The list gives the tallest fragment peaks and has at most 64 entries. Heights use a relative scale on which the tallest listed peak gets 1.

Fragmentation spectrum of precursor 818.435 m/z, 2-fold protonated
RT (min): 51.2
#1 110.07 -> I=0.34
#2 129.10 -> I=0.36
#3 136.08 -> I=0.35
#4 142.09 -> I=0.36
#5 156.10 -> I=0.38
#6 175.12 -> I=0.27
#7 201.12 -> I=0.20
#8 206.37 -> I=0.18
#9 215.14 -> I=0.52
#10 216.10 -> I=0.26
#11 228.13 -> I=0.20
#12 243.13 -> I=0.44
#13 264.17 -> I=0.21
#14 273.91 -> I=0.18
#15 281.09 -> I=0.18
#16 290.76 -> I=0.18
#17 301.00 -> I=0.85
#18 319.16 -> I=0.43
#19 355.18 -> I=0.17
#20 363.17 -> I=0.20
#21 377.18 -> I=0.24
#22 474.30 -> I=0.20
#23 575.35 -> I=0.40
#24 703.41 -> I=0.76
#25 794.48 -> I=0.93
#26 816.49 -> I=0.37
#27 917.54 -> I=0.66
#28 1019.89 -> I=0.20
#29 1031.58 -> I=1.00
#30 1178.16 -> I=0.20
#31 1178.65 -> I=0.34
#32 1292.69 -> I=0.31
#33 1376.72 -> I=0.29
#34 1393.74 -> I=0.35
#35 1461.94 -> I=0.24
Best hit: LETNFNTLQTK[Carboxymethyl]LR (medium)
Neutral mass: 1634.855 Da
Fragment assignments:
175.12 → y1 +R
474.30 → y3 +K[Carboxymethyl]L
575.35 → y4 +T
703.41 → y5 +Q
816.49 → y6 +L
917.54 → y7 +T
1031.58 → y8 +N
1178.65 → y9 +F
1292.69 → y10 +N
1393.74 → y11 +T
243.13 → b2 +LE
1376.72 → y11-NH3
215.14 → a2
216.10 → int. TN
363.17 → int. TNF

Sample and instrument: In terms of species, the sample is from Frankliniella sp. BIOUG14947-G11. Conditions of this sample: material: whole insect; extract: anti-lactyllysine immunoaffinity enrichment. The peptides result from digestion with trypsin. Fragmentation was carried out by HCD, with Q Exactive HF as the instrument.